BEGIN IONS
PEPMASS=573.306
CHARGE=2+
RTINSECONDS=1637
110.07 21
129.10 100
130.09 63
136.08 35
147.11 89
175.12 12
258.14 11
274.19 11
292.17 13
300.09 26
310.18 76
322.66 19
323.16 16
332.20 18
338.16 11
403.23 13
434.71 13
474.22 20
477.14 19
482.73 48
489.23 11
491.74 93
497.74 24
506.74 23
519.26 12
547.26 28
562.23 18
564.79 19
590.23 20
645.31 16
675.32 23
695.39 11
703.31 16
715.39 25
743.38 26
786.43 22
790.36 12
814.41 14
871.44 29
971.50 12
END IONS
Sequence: GRDAFPVAGQK, probability 0.99
Calculated mass: 1144.5989 Da
Cleavages seen: 6 of 10
Organism: Homo sapiens
Labelled peaks: 147.11 [y1], 332.20 [y3], 403.23 [y4], 547.26 [b5], 322.66 [b6++], 743.38 [b7], 814.41 [b8], 871.44 [b9], 129.10 [y1-H2O], 130.09 [y1-NH3], 258.14 [y2-NH3], 491.74 [b10-NH3++], 519.26 [a5], 715.39 [a7], 786.43 [a8], 564.79 [precursor-NH3++]

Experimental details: The sample material stems from Homo sapiens. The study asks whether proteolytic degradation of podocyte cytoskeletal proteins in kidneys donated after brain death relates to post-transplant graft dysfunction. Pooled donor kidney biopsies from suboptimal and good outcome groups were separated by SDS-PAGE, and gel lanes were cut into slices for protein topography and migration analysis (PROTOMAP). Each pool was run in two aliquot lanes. The digesting enzyme was trypsin. Source instrument: Q Exactive HF.